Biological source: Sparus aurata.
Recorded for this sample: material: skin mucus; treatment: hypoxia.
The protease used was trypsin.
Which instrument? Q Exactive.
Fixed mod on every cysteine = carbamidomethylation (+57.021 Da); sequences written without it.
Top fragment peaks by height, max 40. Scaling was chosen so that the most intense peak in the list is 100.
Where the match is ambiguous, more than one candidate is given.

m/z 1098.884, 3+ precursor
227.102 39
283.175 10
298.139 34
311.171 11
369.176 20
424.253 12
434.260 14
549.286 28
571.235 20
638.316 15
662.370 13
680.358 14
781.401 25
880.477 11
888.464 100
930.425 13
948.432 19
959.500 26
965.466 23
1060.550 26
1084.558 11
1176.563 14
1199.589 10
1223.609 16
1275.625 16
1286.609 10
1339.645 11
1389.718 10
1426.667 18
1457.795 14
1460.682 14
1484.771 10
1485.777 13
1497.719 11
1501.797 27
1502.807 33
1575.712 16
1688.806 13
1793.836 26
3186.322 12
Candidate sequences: {"GPNVNTEGPVPNVILPEAASDYTAPEIN[Deamidated]SSIK": "90%"}
PTMs: deamidation on N28; Monoisotopic mass: 3293.6303 Da; Matched intensity: 69%; Bonds covered: 11 of 31; Protein: AHNAK nucleoprotein (AHNAK, A0A671VWS5); Organism: Sparus aurata; Neutral mass: 3293.630 Da
Fragment ions:
227.102 39 internal PE
283.175 10 unknown
298.139 34 internal PEA
311.171 11 internal PNV
369.176 20 internal PEAA
424.253 12 internal PNVI
434.260 14 y4
549.286 28 y5
571.235 20 internal PEAASD
638.316 15 unknown
662.370 13 y6
680.358 14 unknown
781.401 25 unknown
880.477 11 unknown
888.464 100 y8
930.425 13 unknown
948.432 19 b10-NH3
959.500 26 y9
965.466 23 b10
1060.550 26 y10
1084.558 11 unknown
1176.563 14 b12
1199.589 10 unknown
1223.609 16 y11
1275.625 16 b13
1286.609 10 unknown
1339.645 11 unknown
1389.718 10 unknown
1426.667 18 unknown
1457.795 14 unknown
1460.682 14 unknown
1484.771 10 b15-NH3
1485.777 13 b15-NH3 13C
1497.719 11 unknown
1501.797 27 b15
1502.807 33 b15 13C
1575.712 16 unknown
1688.806 13 unknown
1793.836 26 y17
3186.322 12 unknown